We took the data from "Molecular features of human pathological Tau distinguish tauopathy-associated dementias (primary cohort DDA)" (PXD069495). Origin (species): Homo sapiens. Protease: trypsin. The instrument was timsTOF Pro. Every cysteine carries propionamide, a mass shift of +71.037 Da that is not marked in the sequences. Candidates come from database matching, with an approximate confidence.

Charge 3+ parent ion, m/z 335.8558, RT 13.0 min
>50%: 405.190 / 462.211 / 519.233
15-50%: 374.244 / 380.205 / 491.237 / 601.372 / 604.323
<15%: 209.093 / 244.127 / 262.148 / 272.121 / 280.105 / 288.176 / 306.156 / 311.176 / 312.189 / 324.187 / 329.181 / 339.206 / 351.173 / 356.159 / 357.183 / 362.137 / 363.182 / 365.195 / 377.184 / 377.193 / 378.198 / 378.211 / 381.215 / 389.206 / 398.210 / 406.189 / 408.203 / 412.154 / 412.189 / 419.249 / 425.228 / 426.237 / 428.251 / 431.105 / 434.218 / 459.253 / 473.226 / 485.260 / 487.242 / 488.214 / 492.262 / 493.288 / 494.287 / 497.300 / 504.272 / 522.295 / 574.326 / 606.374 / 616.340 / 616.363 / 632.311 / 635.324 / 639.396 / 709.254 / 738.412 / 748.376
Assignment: [Glu->pyro-Glu]-EGVHGGLINK
Confidence: 25%
Next best: none of these, 75%
Ion assignments:
519.233  b6
462.211  b5
405.190  b4
491.237  a6
604.323  a7
601.372  y6
374.244  y3
632.311  b7
365.195  int HGGL
434.218  a5
738.412  y7
377.193  a4
244.127  y2-NH3
419.249  y8²⁺